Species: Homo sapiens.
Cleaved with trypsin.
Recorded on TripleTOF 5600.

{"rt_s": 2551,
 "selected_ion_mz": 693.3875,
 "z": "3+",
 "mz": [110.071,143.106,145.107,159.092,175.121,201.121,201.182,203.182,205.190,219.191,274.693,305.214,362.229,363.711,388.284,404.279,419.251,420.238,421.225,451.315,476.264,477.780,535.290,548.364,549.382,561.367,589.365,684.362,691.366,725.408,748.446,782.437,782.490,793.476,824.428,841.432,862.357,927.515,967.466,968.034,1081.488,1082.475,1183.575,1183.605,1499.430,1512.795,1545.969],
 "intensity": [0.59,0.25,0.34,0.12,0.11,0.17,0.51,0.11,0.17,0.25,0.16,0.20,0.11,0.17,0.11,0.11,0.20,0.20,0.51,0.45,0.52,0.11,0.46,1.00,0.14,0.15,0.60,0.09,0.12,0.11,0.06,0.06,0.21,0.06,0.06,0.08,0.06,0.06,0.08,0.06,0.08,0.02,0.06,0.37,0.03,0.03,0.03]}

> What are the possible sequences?
#1 [iTRAQ8plex]-NGIHDLDNISFPK[iTRAQ8plex] (confidence 0.99)

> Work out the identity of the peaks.
| m/z | ion |
|---|---|
| 548.364 | y2 |
| 589.365 | b3 |
| 110.071 | Imm-H |
| 421.225 | b5(2+) |
| 535.290 | b7(2+) |
| 451.315 | y1 |
| 1183.605 | b8 |
| 419.251 | b1 |
| 305.214 | whole tag |
| 363.711 | b4(2+) |
| 201.121 | int(IS) |
| 274.693 | y2(2+) |
| 561.367 | a3 |
| 841.432 | b5 |
| 824.428 | b5-NH3 |
| 1512.795 | b11-H2O |

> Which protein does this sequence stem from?
Proteasome subunit beta type-2 (PSMB2, P49721), residues 186 to 198.

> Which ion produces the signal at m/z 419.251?
The ion observed at m/z 419.251 is b1. It represents the first residue (N), charge 1+.

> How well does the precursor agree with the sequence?
-0.5 ppm, based on a calculated m/z of 693.3879.